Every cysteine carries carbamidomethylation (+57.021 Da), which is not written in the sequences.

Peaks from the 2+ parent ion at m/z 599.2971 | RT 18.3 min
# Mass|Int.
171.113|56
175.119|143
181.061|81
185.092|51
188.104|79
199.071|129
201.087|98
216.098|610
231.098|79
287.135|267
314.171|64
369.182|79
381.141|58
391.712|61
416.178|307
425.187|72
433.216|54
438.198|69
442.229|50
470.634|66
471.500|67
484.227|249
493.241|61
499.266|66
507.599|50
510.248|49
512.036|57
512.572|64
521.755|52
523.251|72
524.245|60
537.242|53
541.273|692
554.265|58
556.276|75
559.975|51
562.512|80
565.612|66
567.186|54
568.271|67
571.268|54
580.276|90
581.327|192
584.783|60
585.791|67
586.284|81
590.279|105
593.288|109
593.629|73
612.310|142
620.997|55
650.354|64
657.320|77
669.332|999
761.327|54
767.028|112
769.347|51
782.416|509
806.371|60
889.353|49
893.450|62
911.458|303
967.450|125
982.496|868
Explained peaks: 669.332 = y7 | 982.496 = y10 | 541.273 = y5 | 216.098 = b2 | 782.416 = y8 | 416.178 = b4 | 911.458 = y9 | 287.135 = b3 | 175.119 = y1 | 612.310 = y6 | 199.071 = b2-NH3 | 201.087 = internal AE | 586.284 = b6 | 188.104 = a2 | 657.320 = b7 | 568.271 = b6-H2O | 314.171 = internal AEI | 893.450 = y9-H2O | 391.712 = y8²⁺ | 524.245 = y5-NH3 | 171.113 = internal IG | 442.229 = internal QAEI
Interpretation: SQAEIGAPGPDR
Assignment confidence: very high
Elemental formula: C49H80N16O19; Calculated monoisotopic mass: 1196.5786 Da; Mass error: +0.9 ppm; Matched intensity: 64%; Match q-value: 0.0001; Protein's organism: Toxoplasma gondii; Observed mass: 1196.580 Da

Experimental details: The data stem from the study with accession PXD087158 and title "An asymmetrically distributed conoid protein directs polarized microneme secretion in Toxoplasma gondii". The sample was prepared from Toxoplasma gondii ME49. Recorded for this sample: extract: streptavidin enrichment of biotinylated proteins, in-gel tryptic digest. Digestion: trypsin.